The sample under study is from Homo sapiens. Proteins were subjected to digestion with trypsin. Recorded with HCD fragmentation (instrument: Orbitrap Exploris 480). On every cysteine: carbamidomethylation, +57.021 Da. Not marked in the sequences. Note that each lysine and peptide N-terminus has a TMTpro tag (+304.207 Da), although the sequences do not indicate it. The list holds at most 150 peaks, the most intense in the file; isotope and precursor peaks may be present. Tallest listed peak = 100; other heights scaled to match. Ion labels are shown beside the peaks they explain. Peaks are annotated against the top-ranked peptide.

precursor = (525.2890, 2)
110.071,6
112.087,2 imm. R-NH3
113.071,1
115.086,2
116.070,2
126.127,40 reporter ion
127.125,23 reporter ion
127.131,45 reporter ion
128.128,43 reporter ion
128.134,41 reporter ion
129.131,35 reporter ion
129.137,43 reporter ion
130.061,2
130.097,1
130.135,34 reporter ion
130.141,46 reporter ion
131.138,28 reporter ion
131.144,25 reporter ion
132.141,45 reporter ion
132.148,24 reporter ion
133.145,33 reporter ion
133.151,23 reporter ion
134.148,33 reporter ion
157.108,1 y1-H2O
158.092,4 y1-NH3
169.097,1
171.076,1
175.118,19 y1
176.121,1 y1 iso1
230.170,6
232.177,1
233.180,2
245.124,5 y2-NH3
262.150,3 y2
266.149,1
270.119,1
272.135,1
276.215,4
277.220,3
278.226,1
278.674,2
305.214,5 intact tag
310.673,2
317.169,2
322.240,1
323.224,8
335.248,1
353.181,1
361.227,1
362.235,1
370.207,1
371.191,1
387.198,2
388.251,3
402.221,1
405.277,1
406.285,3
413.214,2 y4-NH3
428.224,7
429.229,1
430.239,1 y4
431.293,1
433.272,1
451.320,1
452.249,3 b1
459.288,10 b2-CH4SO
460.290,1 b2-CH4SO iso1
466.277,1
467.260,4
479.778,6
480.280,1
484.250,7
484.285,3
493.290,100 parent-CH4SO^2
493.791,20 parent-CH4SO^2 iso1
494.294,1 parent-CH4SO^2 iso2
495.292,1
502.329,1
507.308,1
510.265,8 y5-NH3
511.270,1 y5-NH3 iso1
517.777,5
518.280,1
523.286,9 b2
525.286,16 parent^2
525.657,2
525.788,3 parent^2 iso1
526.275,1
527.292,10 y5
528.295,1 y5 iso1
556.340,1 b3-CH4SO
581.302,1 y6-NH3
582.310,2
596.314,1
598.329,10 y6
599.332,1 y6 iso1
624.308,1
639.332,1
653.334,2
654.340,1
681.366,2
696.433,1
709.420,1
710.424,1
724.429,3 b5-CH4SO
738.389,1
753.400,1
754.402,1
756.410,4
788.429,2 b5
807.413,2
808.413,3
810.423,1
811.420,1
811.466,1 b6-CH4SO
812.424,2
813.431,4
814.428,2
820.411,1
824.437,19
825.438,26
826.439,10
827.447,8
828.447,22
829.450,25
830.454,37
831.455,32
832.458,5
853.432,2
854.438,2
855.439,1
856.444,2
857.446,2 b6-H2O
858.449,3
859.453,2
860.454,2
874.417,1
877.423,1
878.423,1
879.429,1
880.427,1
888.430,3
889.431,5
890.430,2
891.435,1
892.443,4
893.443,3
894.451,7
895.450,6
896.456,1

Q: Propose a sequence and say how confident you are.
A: M[Oxidation]APPASR
How sure: confident, 99%

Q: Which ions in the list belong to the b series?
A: b1, b2 and b5.

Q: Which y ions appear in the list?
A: y1, y2, y4, y5 and y6.